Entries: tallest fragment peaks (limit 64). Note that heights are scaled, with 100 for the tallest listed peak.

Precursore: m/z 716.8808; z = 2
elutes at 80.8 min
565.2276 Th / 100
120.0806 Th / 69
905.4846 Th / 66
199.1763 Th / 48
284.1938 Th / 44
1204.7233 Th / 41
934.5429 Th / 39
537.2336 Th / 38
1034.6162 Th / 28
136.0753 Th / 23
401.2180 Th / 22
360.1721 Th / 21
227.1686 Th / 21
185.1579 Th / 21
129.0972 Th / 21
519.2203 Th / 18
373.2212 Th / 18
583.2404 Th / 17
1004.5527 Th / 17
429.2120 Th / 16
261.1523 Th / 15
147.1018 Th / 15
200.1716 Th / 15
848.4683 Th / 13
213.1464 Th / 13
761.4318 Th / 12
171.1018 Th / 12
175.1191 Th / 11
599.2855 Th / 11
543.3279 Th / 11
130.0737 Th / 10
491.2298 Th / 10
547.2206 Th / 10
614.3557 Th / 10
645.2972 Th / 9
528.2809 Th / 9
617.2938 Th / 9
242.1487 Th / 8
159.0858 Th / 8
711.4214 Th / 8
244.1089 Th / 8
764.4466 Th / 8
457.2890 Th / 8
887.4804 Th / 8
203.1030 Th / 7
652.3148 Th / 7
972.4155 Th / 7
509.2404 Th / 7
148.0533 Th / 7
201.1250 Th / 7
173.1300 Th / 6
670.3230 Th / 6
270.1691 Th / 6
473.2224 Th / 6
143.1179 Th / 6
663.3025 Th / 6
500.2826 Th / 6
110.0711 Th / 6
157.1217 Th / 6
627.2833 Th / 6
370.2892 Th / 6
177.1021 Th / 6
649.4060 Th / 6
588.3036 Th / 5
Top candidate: (-17.03)-QLGFVGSFAGLPTR 0.99
Modified residues: cyclisation to pyroglutamate on the N-terminus | Calculated monoisotopic mass: 1431.7510 Da | Precursor error: -2.8 ppm | Bonds covered: 8 of 13 | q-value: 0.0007 | Residues the ladder does not order: Q1-F4, G10-L11, P12-T13
Peak labels: Imm-F (120.08) | y1+ (175.12) | internal-AGL (242.15) | y3+ (373.22) | a4+ (401.22) | b4+ (429.21) | b5+ (528.28) | y5+ (543.33) | y6+ (614.36) | y7+ (761.43) | y8+ (848.47) | y9-H2O+ (887.48) | y9+ (905.48) | y10+ (1004.55)

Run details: Cleaved with trypsin.